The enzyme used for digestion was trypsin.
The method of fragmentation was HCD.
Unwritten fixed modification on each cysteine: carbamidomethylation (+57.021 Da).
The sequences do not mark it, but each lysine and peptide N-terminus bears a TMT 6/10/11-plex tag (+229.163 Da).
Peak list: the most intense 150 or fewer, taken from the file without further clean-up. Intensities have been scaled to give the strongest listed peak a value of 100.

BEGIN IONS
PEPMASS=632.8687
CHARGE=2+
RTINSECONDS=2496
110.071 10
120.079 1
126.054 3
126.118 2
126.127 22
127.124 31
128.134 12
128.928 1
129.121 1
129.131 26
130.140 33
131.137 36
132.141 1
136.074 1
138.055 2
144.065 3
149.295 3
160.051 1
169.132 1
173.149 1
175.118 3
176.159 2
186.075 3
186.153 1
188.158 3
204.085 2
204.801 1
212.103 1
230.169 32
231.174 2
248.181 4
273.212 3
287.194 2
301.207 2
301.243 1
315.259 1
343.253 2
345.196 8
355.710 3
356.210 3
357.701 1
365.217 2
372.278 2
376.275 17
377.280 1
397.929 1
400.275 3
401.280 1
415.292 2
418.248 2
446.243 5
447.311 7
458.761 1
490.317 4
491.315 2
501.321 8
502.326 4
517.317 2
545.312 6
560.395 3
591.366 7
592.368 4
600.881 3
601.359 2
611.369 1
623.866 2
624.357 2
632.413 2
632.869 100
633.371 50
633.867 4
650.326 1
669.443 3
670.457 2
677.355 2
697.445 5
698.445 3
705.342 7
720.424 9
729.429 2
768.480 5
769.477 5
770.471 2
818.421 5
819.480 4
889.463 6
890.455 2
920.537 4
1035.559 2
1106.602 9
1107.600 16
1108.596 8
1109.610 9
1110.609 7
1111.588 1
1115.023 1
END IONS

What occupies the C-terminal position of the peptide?
That is lysine (K).

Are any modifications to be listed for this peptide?
No, there is none to report.

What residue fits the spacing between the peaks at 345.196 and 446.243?
Difference 101.047, in line with threonine (T) (residue mass 101.048).

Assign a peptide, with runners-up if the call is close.
DTVCLAK (confidence 99%)

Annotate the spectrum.
126.118	tag reporter
126.127	tag reporter
127.124	tag reporter
128.134	tag reporter
129.131	tag reporter
130.140	tag reporter
131.137	tag reporter
132.141	tag reporter isotope
230.169	intact tag
231.174	intact tag isotope
345.196	b1
376.275	y1
377.280	y1 isotope
418.248	a2
446.243	b2
447.311	y2
517.317	a3
545.312	b3
560.395	y3
623.866	prec-18(2+)
624.357	prec-17(2+)
632.869	prec(2+)
633.371	prec(2+) isotope
633.867	prec(2+) 2nd isotope
705.342	b4
720.424	y4
818.421	b5
889.463	b6
920.537	y6

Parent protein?
Serotransferrin (TF, P02787, Homo sapiens), residues 653 to 659.

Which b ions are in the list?
b1, b2, b3, b4, b5 and b6.

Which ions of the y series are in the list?
y1, y2, y3, y4 and y6.

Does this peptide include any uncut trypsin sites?
Missed sites: 0.